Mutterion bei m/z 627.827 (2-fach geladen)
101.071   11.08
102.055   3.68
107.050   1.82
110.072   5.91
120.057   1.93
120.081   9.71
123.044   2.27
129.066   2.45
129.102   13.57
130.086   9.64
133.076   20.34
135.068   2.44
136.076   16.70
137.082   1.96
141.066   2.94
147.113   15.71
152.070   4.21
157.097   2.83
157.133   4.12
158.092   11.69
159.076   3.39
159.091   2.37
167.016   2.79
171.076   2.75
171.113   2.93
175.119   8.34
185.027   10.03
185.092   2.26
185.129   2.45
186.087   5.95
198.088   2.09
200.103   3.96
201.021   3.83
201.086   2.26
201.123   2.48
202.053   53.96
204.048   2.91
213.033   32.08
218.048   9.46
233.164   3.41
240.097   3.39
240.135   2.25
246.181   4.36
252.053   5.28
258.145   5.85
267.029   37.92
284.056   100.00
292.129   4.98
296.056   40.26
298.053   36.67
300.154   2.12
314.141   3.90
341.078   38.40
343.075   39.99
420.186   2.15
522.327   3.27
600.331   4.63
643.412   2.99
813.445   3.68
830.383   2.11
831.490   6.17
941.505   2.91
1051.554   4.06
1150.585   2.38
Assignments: {"imm Y": 136.076, "y1": 147.113, "y1-H2O": 129.102, "a2": 158.092, "imm Q": 101.071, "y1-NH3": 130.086, "b2": 186.087, "y2": 246.181, "b3": 314.141, "y6": 813.445, "y4": 522.327, "y7": 941.505}
Interpretation: NAQQYQYLVK, strong, 90%
Intensity explained: 15%; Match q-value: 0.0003; Organism: Danio rerio

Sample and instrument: The specimen is from Danio rerio. Experimental condition: material: larval heads. Protease: trypsin. For these measurements the instrument was Q Exactive. Note that fragments of known charge are reported as if singly charged.